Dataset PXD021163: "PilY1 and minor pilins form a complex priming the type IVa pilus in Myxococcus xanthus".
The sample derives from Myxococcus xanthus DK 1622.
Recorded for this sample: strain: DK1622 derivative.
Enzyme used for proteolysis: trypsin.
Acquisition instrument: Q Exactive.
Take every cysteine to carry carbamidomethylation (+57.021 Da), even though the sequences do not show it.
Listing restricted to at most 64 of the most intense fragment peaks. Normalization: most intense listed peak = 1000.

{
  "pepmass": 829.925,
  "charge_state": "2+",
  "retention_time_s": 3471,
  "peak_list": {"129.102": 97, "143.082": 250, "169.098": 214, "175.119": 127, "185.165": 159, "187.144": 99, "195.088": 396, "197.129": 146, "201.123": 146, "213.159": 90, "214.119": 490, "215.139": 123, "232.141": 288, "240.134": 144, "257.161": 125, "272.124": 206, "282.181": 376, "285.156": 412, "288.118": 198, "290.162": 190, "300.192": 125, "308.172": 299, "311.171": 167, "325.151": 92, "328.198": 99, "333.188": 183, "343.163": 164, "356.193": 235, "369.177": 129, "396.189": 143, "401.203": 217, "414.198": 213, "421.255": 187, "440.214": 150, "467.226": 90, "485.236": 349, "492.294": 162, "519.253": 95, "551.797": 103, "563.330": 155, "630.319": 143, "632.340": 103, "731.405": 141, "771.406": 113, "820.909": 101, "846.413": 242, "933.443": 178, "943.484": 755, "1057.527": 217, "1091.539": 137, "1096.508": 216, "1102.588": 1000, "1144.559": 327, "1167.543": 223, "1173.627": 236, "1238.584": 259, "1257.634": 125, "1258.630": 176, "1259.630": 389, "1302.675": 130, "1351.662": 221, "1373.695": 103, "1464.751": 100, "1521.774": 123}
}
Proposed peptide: HGLLAAYSPAFSPDGR
Estimated confidence: 90%
Could also be: n/a
Modifications: none
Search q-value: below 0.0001
Protein: TolB protein protein (MXAN_2422, Q1D9N1)
Protein positions: 626-641
Taxon: Myxococcus xanthus
Observed mass: 1657.835 Da
Identified fragments: 175.12 is y1; 195.09 is b2; 232.14 is y2; 290.16 is b3-H2O; 308.17 is b3; 421.26 is b4; 467.23 is y9++; 492.29 is b5; 563.33 is b6; 820.91 is prec-H2O++; 846.41 is y8; 933.44 is y9; 1096.51 is y10; 1167.54 is y11; 1238.58 is y12; 1351.66 is y13; 1464.75 is y14; 1521.77 is y15